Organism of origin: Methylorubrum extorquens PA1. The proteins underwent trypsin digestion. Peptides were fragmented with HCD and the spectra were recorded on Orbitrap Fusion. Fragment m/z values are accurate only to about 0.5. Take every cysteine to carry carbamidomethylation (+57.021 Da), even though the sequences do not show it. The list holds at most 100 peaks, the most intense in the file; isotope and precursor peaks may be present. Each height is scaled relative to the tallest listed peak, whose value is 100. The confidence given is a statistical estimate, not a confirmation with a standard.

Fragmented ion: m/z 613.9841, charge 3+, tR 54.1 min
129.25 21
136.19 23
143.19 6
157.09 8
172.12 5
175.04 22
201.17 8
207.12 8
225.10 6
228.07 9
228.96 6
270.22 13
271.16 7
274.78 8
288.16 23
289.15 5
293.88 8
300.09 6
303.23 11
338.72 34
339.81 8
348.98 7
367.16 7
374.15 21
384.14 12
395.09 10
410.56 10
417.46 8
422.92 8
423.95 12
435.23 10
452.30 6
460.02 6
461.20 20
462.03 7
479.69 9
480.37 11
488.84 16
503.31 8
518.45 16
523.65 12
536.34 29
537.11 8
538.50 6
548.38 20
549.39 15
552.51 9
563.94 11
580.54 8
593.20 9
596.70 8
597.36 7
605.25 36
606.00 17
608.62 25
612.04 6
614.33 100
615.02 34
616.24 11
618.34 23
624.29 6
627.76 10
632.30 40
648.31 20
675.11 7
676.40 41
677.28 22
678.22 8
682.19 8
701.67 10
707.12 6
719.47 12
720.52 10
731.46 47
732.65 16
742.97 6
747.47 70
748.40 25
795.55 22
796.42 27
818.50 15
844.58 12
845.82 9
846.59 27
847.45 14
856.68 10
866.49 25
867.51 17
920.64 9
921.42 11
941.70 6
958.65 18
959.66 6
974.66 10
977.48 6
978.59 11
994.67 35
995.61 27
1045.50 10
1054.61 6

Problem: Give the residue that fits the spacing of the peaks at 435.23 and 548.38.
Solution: A gap of 113.15 fits leucine or isoleucine (L/I), residue mass 113.08.

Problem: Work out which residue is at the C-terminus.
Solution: Arginine (R)

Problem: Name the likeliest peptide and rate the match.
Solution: RDYIQAVQAYNTEIR
How sure: 99%

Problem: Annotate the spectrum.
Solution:
m/z 747.47: b6
m/z 676.40: b5
m/z 632.30: y5
m/z 605.25: b10^2+
m/z 994.67: y8
m/z 338.72: b5^2+
m/z 995.61: y8 M+1
m/z 846.59: b7
m/z 866.49: y7
m/z 748.40: b6 M+1
m/z 288.16: y2
m/z 136.19: immonium Y
m/z 677.28: b5 M+1
m/z 795.55: y6
m/z 175.04: y1
m/z 129.25: a1
m/z 548.38: b4
m/z 867.51: y7 M+1
m/z 518.45: y4
m/z 847.45: b7 M+1
m/z 270.22: y2-H2O
m/z 423.95: b7^2+
m/z 523.65: b9^2+
m/z 435.23: b3
m/z 1045.50: b9
m/z 974.66: b8
m/z 274.78: b4^2+
m/z 417.46: y3
m/z 538.50: y9-H2O^2+

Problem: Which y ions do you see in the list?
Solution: y1, y2, y3, y4, y5, y6, y7 and y8.

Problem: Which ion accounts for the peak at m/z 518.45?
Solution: The ion observed at m/z 518.45 is y4. It represents the last 4 residues (TEIR), charge 1+.